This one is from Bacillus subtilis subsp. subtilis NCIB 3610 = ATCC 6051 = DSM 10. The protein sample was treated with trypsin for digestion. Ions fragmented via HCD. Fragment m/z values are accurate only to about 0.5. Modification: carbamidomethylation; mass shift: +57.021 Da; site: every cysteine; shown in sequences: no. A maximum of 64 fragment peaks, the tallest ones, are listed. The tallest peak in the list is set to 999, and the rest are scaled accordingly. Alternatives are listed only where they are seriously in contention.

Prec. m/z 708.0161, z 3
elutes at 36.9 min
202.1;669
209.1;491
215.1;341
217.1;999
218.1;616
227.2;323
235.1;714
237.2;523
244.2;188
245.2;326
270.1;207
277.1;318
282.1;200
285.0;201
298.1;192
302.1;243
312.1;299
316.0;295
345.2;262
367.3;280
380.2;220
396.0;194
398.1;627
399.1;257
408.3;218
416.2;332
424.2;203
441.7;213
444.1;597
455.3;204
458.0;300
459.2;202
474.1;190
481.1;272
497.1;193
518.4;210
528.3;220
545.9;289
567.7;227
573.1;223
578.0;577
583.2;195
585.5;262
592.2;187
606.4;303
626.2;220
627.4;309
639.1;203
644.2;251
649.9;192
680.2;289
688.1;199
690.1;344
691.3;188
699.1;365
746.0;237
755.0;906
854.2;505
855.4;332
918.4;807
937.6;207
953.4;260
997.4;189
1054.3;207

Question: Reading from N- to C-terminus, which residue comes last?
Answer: Lysine, written K.

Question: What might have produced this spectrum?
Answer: SNLSVLPIDEHTEENPEAK, 0.99

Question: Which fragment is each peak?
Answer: 202.1 b(2), 298.1 b(3)-NH3, 444.1 y(4), 592.2 y(10)++, 649.9 y(11)++, 755.0 y(13)++, 953.4 b(17)++, 1054.3 y(9)

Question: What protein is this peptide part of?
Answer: Trifunctional nucleotide phosphoesterase protein YfkN (yfkN, O34313), residues 942 to 960.

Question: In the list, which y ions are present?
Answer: y4, y9, y10, y11 and y13.